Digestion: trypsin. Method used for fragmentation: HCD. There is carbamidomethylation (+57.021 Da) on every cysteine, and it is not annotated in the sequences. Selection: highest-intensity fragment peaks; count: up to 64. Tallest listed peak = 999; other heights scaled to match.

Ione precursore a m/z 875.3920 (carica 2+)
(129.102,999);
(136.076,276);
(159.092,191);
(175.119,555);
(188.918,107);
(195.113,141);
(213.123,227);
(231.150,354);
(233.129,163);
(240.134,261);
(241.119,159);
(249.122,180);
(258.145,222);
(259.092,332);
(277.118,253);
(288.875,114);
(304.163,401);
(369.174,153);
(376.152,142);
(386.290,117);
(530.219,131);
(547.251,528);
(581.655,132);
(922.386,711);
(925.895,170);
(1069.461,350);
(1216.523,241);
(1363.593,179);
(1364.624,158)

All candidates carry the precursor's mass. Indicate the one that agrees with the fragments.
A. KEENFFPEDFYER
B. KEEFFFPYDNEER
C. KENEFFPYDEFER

Selected: B, KEEFFFPYDNEER. The b and y ions that match come to 4 for A, 8 for B and 3 for C.

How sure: confident, 99%
Marked peaks: 175.119 is y1 +R | 304.163 is y2 +E | 547.251 is y4 +NE | 922.386 is y7 +PYD | 1069.461 is y8 +F | 1216.523 is y9 +F | 1363.593 is y10 +F | 258.145 is b2 +KE | 530.219 is y4-17 | 240.134 is b2-18 | 241.119 is b2-17 | 369.174 is b3-18 | 249.122 is int EF-28 | 259.092 is int EE | 277.118 is int EF | 376.152 is int PYD | 136.076 is Y immonium